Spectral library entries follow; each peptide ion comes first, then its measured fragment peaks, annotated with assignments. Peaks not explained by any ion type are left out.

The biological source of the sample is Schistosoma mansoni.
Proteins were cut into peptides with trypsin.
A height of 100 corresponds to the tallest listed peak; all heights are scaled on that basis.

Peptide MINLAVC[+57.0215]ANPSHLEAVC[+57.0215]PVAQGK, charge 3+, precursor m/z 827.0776
```text
197.129|7 internal-PV
200.139|21 internal-IN-CO
204.134|25 y2
217.137|100 a2
228.134|47 internal-IN
245.132|35 b2
260.107|8 internal-VC[+57.0215]
299.171|37 internal-NLA
314.183|8 y3-H2O
315.166|19 y3-NH3
331.144|7 internal-AVC[+57.0215]
332.193|21 y3
341.219|7 internal-INL
346.118|11 internal-C[+57.0215]AN
357.159|9 internal-VC[+57.0215]P
359.175|90 b3
398.240|7 internal-NLAV
403.230|44 y4
444.263|10 a4
472.259|11 b4
543.295|8 b5
599.351|70 y6
635.315|7 internal-PSHLEA
742.359|7 y7-NH3
759.382|43 y7
858.451|11 y8
919.437|17 y17 2+
929.487|26 y9
1058.527|32 y10
1171.616|27 y11
1308.665|14 y12
1492.763|27 y14
1837.868|8 y17
1936.938|30 y18
2007.967|21 y19
```
Certainty: 99%

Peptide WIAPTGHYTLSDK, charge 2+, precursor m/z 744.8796
```text
110.071|47 imm(H)
129.102|56 y1-H2O
130.086|35 y1-NH3
136.076|40 imm(Y)
147.112|29 y1
262.139|10 y2
272.175|100 a2
300.171|27 b2
349.171|12 y3
393.186|6 internal-PTGH
556.249|10 internal-PTGHY
563.305|10 y5
595.303|6 y11 2+
726.365|15 y6
863.429|9 y7
920.448|21 y8
1021.500|18 y9
1118.543|57 y10
1189.581|12 y11
```
Certainty: 99%

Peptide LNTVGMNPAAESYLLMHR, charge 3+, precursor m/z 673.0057
```text
175.119|83 y1
228.134|33 b2
311.171|33 b3-H2O
426.191|34 y3-NH3
443.216|27 y3
669.387|30 y5
832.450|28 y6
919.484|77 y7
1048.526|34 y8
1119.562|91 y9
1190.599|34 y10
1287.645|100 y11
```
Certainty: 99%